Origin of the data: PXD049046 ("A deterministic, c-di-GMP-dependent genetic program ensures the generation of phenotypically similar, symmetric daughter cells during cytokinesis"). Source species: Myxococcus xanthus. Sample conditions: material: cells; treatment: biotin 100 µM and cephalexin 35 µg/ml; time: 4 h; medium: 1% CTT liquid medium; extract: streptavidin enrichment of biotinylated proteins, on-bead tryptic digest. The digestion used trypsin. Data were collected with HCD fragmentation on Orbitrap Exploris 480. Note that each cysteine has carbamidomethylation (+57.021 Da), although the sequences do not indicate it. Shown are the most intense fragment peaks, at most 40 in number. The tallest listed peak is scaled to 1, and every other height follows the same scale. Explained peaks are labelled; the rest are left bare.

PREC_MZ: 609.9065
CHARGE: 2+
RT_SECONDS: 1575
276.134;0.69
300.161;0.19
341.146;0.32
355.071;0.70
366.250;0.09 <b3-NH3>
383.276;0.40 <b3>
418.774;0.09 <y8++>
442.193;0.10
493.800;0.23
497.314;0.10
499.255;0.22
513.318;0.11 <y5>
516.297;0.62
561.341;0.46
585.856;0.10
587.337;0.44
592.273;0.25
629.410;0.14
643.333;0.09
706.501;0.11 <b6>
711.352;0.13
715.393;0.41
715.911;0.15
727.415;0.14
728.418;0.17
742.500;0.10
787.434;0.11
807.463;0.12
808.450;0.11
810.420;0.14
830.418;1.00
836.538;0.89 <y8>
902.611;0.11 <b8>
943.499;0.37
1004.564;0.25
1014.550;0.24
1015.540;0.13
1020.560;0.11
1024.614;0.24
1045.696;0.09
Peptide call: LLRPLLPVAAR
Est. probability: 0.90
Molecular formula: C57H103N17O12 | Calculated monoisotopic mass: 1217.7972 Da | Share of listed intensity explained: 17% | Bonds covered: 3 of 10 | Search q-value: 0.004 | Residues whose order the peaks leave open: L1-R3, P4-L6, P7-V8, A9-R11